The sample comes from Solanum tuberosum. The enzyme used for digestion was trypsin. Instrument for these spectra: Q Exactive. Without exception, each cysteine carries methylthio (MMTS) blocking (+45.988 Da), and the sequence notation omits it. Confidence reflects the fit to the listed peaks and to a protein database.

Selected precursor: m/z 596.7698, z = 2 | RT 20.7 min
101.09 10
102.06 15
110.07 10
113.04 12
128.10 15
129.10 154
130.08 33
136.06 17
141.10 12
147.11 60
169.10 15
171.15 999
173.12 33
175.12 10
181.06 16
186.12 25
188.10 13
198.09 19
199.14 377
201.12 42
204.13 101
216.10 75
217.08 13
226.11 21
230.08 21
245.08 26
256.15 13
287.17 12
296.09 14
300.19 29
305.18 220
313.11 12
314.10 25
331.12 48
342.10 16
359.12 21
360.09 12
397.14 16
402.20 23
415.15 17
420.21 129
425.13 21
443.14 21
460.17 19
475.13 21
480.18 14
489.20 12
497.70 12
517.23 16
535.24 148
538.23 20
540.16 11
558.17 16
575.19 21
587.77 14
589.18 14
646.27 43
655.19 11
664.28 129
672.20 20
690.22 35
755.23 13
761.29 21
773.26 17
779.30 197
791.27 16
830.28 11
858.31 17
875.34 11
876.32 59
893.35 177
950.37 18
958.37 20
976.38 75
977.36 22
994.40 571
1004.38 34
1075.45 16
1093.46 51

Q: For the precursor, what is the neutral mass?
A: M = (m/z − 1.00728) × 2 = 1191.525 Da.

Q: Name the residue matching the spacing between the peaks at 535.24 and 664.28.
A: Gap: 129.04 | Match: glutamate (E) | Residue mass: 129.04

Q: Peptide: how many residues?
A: Its length is 11 residues.

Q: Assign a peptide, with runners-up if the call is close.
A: VVTNDEDDTGK
P(correct): 99%

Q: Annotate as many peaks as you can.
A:
  147.11 y1+
  204.13 y2+
  305.18 y3+
  420.21 y4+
  535.24 y5+
  664.28 y6+
  779.30 y7+
  893.35 y8+
  994.40 y9+
  497.70 y9++
  1093.46 y10+
  199.14 b2+
  300.19 b3+
  186.12 y2-H2O+
  287.17 y3-H2O+
  402.20 y4-H2O+
  517.23 y5-H2O+
  646.27 y6-H2O+
  761.29 y7-H2O+
  875.34 y8-H2O+
  876.32 y8-NH3+
  976.38 y9-H2O+
  977.36 y9-NH3+
  1075.45 y10-H2O+
  538.23 y10-H2O++
  171.15 a2+
  587.77 precursor-H2O++
  188.10 internal-TN-CO
  201.12 internal-VT
  216.10 internal-TN
  217.08 internal-DT
  230.08 internal-ND
  245.08 internal-DE
  313.11 internal-TND-H2O
  331.12 internal-TND
  460.17 internal-TNDE
  475.13 internal-DEDD
  102.06 Imm-E

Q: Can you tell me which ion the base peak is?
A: The peak at m/z 171.15 is a2+: the first 2 residues (VV), charge 1+, minus CO.

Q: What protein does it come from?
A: Alpha-1,4 glucan phosphorylase L-1 isozyme, chloroplastic/amyloplastic (P04045), residues 524 to 534 (shared; other genes: 2).

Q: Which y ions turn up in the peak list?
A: y1, y2, y3, y4, y5, y6, y7, y8, y9 and y10.

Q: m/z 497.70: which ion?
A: Peak m/z 497.70 -> y9++: the last 9 residues (TNDEDDTGK), charge 2+.